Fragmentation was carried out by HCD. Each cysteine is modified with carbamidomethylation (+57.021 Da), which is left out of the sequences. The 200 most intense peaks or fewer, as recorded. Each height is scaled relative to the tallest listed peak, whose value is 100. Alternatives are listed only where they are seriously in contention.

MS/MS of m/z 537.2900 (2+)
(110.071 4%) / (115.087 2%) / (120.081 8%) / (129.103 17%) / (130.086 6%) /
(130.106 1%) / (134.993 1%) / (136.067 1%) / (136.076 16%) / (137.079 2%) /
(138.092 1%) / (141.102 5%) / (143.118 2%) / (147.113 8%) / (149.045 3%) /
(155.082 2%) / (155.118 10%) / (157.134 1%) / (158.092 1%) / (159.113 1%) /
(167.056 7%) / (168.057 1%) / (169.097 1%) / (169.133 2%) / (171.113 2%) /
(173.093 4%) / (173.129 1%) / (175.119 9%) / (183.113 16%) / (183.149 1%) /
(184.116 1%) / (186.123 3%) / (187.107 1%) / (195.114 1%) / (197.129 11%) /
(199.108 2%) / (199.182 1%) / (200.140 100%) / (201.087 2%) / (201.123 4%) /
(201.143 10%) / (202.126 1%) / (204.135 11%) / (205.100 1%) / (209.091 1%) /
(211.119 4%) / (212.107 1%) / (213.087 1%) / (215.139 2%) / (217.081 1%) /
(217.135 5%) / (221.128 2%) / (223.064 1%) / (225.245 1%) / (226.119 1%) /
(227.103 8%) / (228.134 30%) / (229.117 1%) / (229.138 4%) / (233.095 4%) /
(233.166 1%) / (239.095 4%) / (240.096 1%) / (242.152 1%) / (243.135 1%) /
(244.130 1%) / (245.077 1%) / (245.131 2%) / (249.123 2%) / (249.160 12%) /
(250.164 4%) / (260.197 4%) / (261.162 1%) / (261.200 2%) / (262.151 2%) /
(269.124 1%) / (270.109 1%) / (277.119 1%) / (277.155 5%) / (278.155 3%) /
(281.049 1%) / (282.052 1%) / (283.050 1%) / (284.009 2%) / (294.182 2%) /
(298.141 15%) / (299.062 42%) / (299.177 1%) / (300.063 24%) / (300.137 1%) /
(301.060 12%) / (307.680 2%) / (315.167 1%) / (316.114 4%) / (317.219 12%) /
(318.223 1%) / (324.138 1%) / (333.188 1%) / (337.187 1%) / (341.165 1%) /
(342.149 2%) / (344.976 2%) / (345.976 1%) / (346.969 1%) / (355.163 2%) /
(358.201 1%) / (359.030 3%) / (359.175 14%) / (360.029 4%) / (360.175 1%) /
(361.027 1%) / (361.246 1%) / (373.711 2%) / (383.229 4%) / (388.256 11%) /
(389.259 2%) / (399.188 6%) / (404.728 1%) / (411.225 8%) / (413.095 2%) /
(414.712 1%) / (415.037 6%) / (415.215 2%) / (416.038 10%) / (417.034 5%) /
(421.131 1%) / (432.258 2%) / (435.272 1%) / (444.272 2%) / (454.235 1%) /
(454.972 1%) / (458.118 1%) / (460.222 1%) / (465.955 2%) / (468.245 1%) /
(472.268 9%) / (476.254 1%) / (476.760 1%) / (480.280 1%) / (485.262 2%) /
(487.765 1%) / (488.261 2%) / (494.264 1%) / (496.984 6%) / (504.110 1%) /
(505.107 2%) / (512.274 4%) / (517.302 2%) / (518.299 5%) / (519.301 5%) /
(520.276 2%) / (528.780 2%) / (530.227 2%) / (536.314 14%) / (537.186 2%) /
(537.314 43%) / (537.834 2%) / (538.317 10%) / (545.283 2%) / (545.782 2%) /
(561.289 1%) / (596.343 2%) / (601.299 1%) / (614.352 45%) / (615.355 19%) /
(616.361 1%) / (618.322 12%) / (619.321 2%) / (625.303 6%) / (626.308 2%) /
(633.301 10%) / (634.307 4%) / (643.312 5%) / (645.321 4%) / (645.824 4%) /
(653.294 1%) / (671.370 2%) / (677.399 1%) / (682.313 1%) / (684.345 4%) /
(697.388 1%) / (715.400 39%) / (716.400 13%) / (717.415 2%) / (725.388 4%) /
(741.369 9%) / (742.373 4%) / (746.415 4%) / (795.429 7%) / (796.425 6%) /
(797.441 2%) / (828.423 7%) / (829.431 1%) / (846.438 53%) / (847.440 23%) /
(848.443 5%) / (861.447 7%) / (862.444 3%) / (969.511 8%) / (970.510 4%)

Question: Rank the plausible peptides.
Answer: NLMTPEALGK
Confidence: 0.99

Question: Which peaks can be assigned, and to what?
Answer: y1-H2O 129.103, y1-NH3 130.086, y1-H2O isotope 130.106, LG-CO internal 143.118, y1 147.113, LG internal 171.113, EA-CO internal 173.093, y2-H2O 186.123, y2-NH3 187.107, TP internal 199.108, a2 200.140, EA internal 201.087, a2 isotope 201.143, y2 204.135, MT-CO internal 205.100, PE-H2O internal 209.091, PE internal 227.103, b2 228.134, b2 isotope 229.138, MT internal 233.095, ALG internal 242.152, LM internal 245.131, PEA internal 298.141, y6++ 307.680, y3 317.219, y3 isotope 318.223, b3-H2O 341.165, b3-NH3 342.149, y7++ 358.201, b3 359.175, b3 isotope 360.175, y4 388.256, y4 isotope 389.259, TPEA internal 399.188, PEAL internal 411.225, y8-NH3++ 415.215, b4 460.222, PEALG internal 468.245, y5 517.302, y6-H2O 596.343, y6 614.352, y6 isotope 615.355, y6 2nd isotope 616.361, y7-H2O 697.388, y7 715.400, y7 isotope 716.400, y8-H2O 828.423, y8-H2O isotope 829.431, y8 846.438, y8 isotope 847.440, y8 2nd isotope 848.443

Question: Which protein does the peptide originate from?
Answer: Exocyst complex component 8 (EXOC8, Q8IYI6), residues 579 to 588.

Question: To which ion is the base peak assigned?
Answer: Assignment for m/z 200.140: a2, i.e. the first 2 residues (NL), charge 1+, minus CO.